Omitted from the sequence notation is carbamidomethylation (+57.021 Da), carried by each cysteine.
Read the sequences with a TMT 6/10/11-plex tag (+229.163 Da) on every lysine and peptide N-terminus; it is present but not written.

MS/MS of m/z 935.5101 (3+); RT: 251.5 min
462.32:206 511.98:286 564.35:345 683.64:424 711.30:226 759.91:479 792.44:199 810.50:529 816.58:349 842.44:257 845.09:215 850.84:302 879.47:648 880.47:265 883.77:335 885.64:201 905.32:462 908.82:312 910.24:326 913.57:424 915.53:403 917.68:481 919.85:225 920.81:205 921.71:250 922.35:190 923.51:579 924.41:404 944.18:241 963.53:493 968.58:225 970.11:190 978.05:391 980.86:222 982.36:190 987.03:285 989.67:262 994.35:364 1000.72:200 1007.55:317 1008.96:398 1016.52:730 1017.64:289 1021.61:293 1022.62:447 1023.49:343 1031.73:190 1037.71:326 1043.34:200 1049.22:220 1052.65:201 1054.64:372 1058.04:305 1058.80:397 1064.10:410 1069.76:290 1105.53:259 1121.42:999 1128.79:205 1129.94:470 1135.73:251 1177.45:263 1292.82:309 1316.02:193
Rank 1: FYAAQIVLTFEYLHSLDLIYR
Posterior probability: 99%
Other possibilities: n/a
Mods: only the fixed ones
Elemental formula: C133[13C]4H203N28[15N]O34
Matched intensity: 35%
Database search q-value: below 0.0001
Observed mass: 2803.508 Da
Interpreted peaks: 511.98 [b7²⁺], 564.35 [y4], 711.30 [y11²⁺], 792.44 [y6], 810.50 [b5], 879.47 [y7], 880.47 [y7 isotope], 923.51 [b6], 924.41 [b6 isotope], 963.53 [b14²⁺], 1016.52 [y8], 1017.64 [y8 isotope], 1022.62 [b7], 1023.49 [b7 isotope], 1121.42 [b17²⁺], 1135.73 [b8], 1292.82 [y10], 1316.02 [b20²⁺]

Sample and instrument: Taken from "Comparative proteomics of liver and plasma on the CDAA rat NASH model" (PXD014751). Taxon: Rattus norvegicus. The sample: strain: Han Wistar (RjHan:WI); time: 12 weeks on diet; diet: CDAA and CSAA animals mixed in one TMT plex. The proteins underwent trypsin digestion. Instrument: Orbitrap Fusion Lumos, CID. The fragment scans are low resolution (about ±0.5 m/z).